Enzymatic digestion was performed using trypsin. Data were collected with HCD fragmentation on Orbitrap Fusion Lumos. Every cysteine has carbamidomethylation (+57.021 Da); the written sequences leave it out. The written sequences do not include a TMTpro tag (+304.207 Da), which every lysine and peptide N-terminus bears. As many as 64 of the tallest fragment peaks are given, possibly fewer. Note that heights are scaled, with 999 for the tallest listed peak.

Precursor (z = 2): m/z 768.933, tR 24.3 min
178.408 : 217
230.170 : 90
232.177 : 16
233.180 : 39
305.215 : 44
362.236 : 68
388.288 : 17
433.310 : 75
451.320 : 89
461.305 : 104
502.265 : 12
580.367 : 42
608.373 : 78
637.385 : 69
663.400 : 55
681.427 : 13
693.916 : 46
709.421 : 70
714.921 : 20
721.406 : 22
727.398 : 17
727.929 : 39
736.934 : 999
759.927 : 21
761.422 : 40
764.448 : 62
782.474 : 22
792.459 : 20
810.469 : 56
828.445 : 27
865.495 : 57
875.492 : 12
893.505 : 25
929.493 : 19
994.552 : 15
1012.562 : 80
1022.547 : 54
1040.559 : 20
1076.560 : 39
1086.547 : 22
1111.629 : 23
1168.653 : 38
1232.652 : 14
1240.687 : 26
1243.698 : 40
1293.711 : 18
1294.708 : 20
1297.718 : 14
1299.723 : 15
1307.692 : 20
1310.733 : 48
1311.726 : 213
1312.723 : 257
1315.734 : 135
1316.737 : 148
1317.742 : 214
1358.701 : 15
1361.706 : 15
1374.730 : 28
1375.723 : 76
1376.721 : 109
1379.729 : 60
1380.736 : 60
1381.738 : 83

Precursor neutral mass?
1535.851 Da, found by subtracting 1.00728 from the m/z and multiplying the difference by 2.

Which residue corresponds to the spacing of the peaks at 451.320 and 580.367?
The step is 129.047; glutamate (E) has residue mass 129.043 and matches it.

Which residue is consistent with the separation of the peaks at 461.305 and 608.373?
Taking the difference yields 147.068, in agreement with phenylalanine (F), residue mass 147.068.

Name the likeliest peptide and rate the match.
GVFTTM[Oxidation]EK 0.99

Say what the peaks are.
451.32,y1
580.37,y2
727.40,y3
828.45,y4
929.49,y5
1076.56,y6
362.24,b1
461.31,b2
608.37,b3
709.42,b4
810.47,b5
1086.55,b7
663.40,y3-CH4SO
764.45,y4-CH4SO
865.50,y5-CH4SO
1012.56,y6-CH4SO
1111.63,y7-CH4SO
792.46,b5-H2O
893.51,b6-CH4SO
1022.55,b7-CH4SO
433.31,a2
681.43,a4
782.47,a5
736.93,precursor-CH4SO++
759.93,precursor-H2O++
305.22,cleaved tag

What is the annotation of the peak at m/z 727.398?
The peak at m/z 727.398 is assigned to y3, which represents the last 3 residues (MEK), charge 1+.